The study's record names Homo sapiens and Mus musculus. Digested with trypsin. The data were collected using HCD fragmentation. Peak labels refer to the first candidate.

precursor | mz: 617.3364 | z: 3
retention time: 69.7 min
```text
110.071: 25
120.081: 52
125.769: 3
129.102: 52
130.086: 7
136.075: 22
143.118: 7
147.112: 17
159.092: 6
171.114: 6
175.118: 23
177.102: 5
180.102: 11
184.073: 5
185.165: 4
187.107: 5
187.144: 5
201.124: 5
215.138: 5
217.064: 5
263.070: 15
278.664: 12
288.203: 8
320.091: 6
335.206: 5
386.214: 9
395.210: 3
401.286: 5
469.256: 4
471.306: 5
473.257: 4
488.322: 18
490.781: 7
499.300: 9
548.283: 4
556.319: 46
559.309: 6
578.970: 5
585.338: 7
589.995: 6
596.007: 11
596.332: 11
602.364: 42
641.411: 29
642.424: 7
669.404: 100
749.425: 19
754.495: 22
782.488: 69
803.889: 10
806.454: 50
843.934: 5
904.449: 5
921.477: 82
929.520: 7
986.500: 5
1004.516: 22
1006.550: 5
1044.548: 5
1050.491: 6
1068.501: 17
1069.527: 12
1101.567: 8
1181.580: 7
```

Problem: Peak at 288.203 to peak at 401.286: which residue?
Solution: A difference of 113.083 is observed; it matches leucine or isoleucine (L/I), residue mass 113.084.

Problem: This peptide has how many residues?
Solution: Peptide length = 16 residues.

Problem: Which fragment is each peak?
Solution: 120.08 [Imm-F]; 143.12 [internal-LG-28]; 171.11 [internal-LG]; 175.12 [y1]; 201.12 [internal-SL]; 263.07 [internal-M(+15.99)D]; 278.66 [b5^2]; 288.20 [y2]; 320.09 [internal-M(+15.99)DG]; 335.21 [b6^2]; 386.21 [b3]; 395.21 [y7-17^2]; 401.29 [y3]; 471.31 [a4]; 488.32 [y4]; 499.30 [b4]; 556.32 [b5]; 585.34 [y5-17]; 596.01 [prec-64^3]; 602.36 [y5]; 641.41 [a6]; 669.40 [b6]; 749.43 [y6]; 754.50 [a7]; 782.49 [b7]; 806.45 [y7]; 904.45 [y8-17]; 921.48 [y8]; 929.52 [b8]; 1004.52 [y9-64]; 1044.55 [b9]; 1050.49 [y9-18]; 1068.50 [y9]; 1101.57 [b10]; 1181.58 [y10]

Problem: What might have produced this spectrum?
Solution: RTQLGLLM(+15.99)DGFNSLLR
Reliability: 99%